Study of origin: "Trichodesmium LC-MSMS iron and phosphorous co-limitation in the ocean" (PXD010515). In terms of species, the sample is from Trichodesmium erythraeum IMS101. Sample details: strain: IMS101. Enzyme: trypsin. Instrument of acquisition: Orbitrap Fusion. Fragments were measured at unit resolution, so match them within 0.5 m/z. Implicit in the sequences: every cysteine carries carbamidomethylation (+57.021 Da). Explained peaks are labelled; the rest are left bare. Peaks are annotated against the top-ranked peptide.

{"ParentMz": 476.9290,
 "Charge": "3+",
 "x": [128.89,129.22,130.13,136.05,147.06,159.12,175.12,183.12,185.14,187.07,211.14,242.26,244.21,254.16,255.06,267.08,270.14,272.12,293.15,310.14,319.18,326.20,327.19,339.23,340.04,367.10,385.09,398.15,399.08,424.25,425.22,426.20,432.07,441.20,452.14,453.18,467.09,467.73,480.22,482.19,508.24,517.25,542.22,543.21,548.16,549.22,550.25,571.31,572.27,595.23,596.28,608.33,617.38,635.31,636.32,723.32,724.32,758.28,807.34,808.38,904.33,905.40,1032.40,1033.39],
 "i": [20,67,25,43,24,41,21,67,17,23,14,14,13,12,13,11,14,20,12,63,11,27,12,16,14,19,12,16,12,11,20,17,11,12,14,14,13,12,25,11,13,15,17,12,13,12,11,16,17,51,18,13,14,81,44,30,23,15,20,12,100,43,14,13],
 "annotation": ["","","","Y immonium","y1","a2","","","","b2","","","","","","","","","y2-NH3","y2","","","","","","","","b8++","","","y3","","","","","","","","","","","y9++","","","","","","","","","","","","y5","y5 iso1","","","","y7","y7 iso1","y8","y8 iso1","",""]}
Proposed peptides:
1) VSPIKPGDPIDYK 0.99
Chemical formula: C66H105N15O20
Monoisotopic mass: 1427.7660 Da
Precursor mass error: -0.6 ppm
Matched intensity: 38%
Bond coverage: 8 of 12
Protein match: Small ribosomal subunit protein bS18 (rpsR, Q10Y89)
Protein positions: 9-21
Species: Trichodesmium erythraeum
Measured neutral mass: 1427.765 Da
Order not shown by the fragments: V1-S2, P3-I4, G7-D8, P9-I10